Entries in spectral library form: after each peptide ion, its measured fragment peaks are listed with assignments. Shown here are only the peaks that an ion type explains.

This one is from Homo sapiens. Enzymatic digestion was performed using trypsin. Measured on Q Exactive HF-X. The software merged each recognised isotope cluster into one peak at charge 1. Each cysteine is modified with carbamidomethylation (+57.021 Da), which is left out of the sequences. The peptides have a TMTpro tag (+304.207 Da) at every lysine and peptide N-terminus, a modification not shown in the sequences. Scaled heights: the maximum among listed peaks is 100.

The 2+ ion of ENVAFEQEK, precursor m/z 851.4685
120.081 7 imm(F)
305.214 47 cleaved tag
406.262 14 a1+
434.257 52 b1+
451.320 74 y1+
520.305 11 a2+
548.301 79 b2+
580.364 32 y2+
619.374 47 a3+
647.369 81 b3+
690.412 12 y3-H2O+
691.394 16 y3-NH3+
708.422 42 y3+
718.406 95 b4+
819.453 13 y4-H2O+
837.467 37 y4+
865.474 50 b5+
966.522 11 y5-H2O+
984.533 42 y5+
994.518 53 b6+
1055.570 48 y6+
1094.579 7 a7+
1122.576 25 b7+
1154.638 13 y7+
1251.617 21 b8+
1268.683 13 y8+
1701.930 100 p+
Posterior probability: 99%

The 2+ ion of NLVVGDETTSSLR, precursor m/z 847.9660
112.087 2 imm(R-NH3)
158.093 5 y1-NH3+
175.119 34 y1+
271.174 4 y2-NH3+
288.204 5 y2+
302.099 2 int GDE
305.215 12 cleaved tag
358.209 2 y3-NH3+
375.236 4 y3+
391.262 3 a1+
419.258 24 b1+
462.267 3 y4+
504.347 8 a2+
532.343 21 b2+
563.316 3 y5+
603.416 4 a3+
631.411 25 b3+
664.364 15 y6+
730.481 13 b4+
775.397 3 y7-H2O+
793.407 47 y7+
902.528 11 b6+
908.431 4 y8+
965.455 17 y9+
1031.570 5 b7+
1064.524 17 y10+
1163.592 15 y11+
1276.678 9 y12+
1694.929 100 p+
Posterior probability: 99%

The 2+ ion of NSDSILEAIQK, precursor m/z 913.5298
243.134 6 int LE
305.214 32 cleaved tag
391.263 5 a1+
419.258 27 b1+
451.321 76 y1+
506.291 7 b2+
561.370 5 y2-H2O+
562.352 18 y2-NH3+
579.380 55 y2+
621.318 61 b3+
680.357 6 a4+
690.339 7 b4-H2O+
692.464 40 y3+
708.350 52 b4+
763.501 43 y4+
793.440 24 a5+
803.421 11 b5-H2O+
821.434 72 b5+
874.533 4 y5-H2O+
892.544 28 y5+
904.526 4 p-H2O++
906.524 6 a6+
934.518 50 b6+
1005.629 31 y6+
1035.568 7 a7+
1063.561 76 b7+
1117.576 5 b8-NH3+
1118.711 7 y7+
1134.598 81 b8+
1205.743 18 y8+
1219.691 4 a9+
1247.681 41 b9+
1375.740 17 b10+
1407.800 5 y10+
1826.055 100 p+
Posterior probability: 99%

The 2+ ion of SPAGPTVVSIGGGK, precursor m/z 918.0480
305.214 46 cleaved tag
364.252 19 a1+
392.247 100 b1+
424.219 12 int PAGPT
451.321 46 y1+
508.342 18 y2+
532.343 10 a3+
560.338 38 b3+
565.364 19 y3+
617.359 31 b4+
622.387 73 y4+
735.471 18 y5+
815.460 14 b6+
822.504 65 y6+
896.515 9 b7-H2O+
914.527 26 b7+
921.571 36 y7+
1013.596 26 b8+
1100.626 15 b9+
1218.742 14 y10+
1275.764 18 y11+
1443.853 48 y13+
Posterior probability: 99%

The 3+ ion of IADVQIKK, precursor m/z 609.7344
305.214 64 cleaved tag
418.299 8 b1+
451.321 92 y1+
489.337 22 b2+
604.364 100 b3+
831.492 52 b5+
883.624 15 y2+
916.578 9 a6+
944.576 36 b6+
1223.836 37 y5+
1376.883 14 b7+
Posterior probability: 99%

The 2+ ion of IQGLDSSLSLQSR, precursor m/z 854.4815
112.087 4 imm(R-NH3)
158.092 8 y1-NH3+
175.119 26 y1+
242.150 3 int LQ
245.125 4 y2-NH3+
262.151 6 y2+
305.214 28 cleaved tag
373.184 5 y3-NH3+
390.209 5 y3+
390.304 24 a1+
414.199 4 int QGLD
418.299 41 b1+
503.295 4 y4+
546.359 14 b2+
590.325 6 y5+
603.378 8 b3+
703.409 6 y6+
716.464 6 b4+
790.437 3 y7+
831.491 11 b5+
859.463 7 y8-H2O+
877.474 100 y8+
918.524 4 b6+
975.474 4 y9-NH3+
987.542 5 b7-H2O+
992.501 12 y9+
1005.554 7 b7+
1105.585 4 y10+
1162.606 25 y11+
1187.662 5 b9-H2O+
1272.655 7 y12-H2O+
1273.640 16 y12-NH3+
1290.665 23 y12+
1515.822 6 b12-H2O+
1707.958 88 p+
Posterior probability: 99%